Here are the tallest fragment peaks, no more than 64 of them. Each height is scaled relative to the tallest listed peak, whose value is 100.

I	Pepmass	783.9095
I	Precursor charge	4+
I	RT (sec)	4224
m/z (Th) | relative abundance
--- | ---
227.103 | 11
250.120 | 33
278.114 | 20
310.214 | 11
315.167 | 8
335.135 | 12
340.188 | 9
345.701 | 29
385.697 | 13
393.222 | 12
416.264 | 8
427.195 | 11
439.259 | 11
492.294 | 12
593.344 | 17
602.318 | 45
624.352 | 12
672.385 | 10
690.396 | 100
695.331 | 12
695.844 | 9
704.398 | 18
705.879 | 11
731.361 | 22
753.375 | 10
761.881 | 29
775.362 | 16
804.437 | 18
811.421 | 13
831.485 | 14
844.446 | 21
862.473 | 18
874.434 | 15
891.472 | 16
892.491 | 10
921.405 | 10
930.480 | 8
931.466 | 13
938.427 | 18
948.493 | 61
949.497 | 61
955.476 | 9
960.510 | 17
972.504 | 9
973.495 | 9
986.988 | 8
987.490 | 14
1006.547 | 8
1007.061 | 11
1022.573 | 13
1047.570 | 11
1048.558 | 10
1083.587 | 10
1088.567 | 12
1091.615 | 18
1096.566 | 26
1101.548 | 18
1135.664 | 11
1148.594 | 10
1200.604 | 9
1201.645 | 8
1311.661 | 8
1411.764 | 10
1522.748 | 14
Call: NYGAC(cam)GQSLGLDLLRQPELVGSNPTVAFR, very likely
Calculated mass: 3131.5822 Da
Precursor mass error: +8.5 ppm
Share of listed intensity explained: 49%
Backbone bonds with an ion: 14 of 28
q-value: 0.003
Termini: one end was not made by the enzyme
Order not shown by the fragments: N1-Y2, A4-L9, G10-L11, D12-L13, L14-E18, A27-R29
Assignments:
250.12	a_2
278.11	b_2
335.14	b_3
340.19	internal PEL
345.70	y_6++
393.22	y_3
439.26	internal PELV
492.29	y_4
593.34	y_5
672.39	y_6-H2O
690.40	y_6
804.44	y_7
874.43	y_8-NH3
891.47	y_8
892.49	y_16++
930.48	y_9-H2O
931.47	y_9-NH3
948.49	y_9
949.50	y_9 isotope
986.99	b_18++
987.49	b_18++ isotope
1006.55	y_18++
1047.57	y_10
1091.62	y_20++

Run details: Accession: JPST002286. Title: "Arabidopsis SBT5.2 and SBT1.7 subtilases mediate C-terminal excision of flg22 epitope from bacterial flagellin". Sample details: organism: Arabidopsis thaliana; strain: Columbia; material: submerged culture medium; genotype: wild type; medium: B5 liquid medium with 1% sucrose; extract: Lys-C/trypsin digest. The proteins were cleaved with trypsin. These are HCD spectra acquired on Q Exactive.